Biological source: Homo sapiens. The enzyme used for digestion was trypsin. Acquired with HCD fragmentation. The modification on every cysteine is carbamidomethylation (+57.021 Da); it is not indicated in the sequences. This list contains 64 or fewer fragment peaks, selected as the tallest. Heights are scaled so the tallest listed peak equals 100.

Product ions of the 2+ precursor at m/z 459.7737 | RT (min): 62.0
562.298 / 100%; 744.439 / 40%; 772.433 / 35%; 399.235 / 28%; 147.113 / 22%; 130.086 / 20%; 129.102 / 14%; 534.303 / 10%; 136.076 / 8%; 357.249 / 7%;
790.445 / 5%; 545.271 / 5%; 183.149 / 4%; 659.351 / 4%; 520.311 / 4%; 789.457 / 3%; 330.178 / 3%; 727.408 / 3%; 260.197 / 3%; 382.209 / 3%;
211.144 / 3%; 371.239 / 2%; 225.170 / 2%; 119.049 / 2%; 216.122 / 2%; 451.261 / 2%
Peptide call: RIEYPLK (95%)
PTMs: none; Calculated mass: 917.5335 Da; Mass error: -0.7 ppm; Explained intensity: 95%; Bond coverage: 4 of 6; Protein's organism: Homo sapiens; Residues whose order the peaks leave open: R1-E3
Peak assignments: 129.102 = y1-H2O, 130.086 = y1-NH3, 136.076 = imm(Y), 147.113 = y1, 183.149 = int. PL-CO, 211.144 = int. PL, 260.197 = y2, 330.178 = b5^2+, 357.249 = y3, 371.239 = a3, 382.209 = b3-NH3, 399.235 = b3, 451.261 = precursor-NH3^2+, 520.311 = y4, 534.303 = a4, 545.271 = b4-NH3, 562.298 = b4, 659.351 = b5, 744.439 = a6, 772.433 = b6